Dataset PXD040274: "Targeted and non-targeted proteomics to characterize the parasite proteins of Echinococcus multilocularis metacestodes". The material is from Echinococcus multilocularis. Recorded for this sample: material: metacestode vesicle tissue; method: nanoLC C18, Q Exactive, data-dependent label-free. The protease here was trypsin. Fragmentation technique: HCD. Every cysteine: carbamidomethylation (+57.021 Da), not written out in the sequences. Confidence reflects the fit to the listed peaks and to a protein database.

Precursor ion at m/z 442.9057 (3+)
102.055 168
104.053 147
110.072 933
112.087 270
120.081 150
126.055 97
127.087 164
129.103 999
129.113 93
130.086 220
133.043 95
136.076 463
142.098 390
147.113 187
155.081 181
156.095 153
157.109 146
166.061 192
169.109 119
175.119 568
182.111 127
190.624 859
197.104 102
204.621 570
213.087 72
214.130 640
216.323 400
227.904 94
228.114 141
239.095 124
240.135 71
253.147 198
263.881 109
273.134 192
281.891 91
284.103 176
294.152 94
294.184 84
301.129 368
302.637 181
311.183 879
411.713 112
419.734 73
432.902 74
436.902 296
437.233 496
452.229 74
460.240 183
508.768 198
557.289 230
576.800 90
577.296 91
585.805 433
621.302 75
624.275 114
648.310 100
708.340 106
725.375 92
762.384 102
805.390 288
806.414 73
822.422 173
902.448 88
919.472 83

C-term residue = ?
That is arginine (R).

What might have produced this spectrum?
#1 RGPPPPSSGYRR [0.99]

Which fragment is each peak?
112.087,immonium R-NH3
127.087,internal GP-CO
129.113,a1
136.076,immonium Y
155.081,internal GP
156.095,b3++
157.109,y1-H2O
175.119,y1
197.104,b2-NH3
204.621,b4++
214.130,b2
253.147,b5++
311.183,b3
411.713,y7++
436.902,p-H2O+++
437.233,p-NH3+++
460.240,y8++
508.768,y9++
557.289,y10++
576.800,b11++
577.296,y11-NH3++
585.805,y11++
648.310,internal PSSGYR
708.340,y6-NH3
725.375,y6
805.390,y7-NH3
822.422,y7
902.448,y8-NH3
919.472,y8

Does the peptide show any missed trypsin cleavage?
The number of missed sites is 2: after R1 and R11.

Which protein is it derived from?
Heterolocus tagous nuclear ribonucleoprotein k (EmuJ_000156500, A0A087VZJ6), residues 263 to 274.

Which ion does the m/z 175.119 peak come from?
The ion y1 gives the peak at m/z 175.119; it corresponds to the last residue (R), charge 1+.

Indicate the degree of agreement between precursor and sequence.
Error 0.0 ppm vs. calculated m/z 442.9057.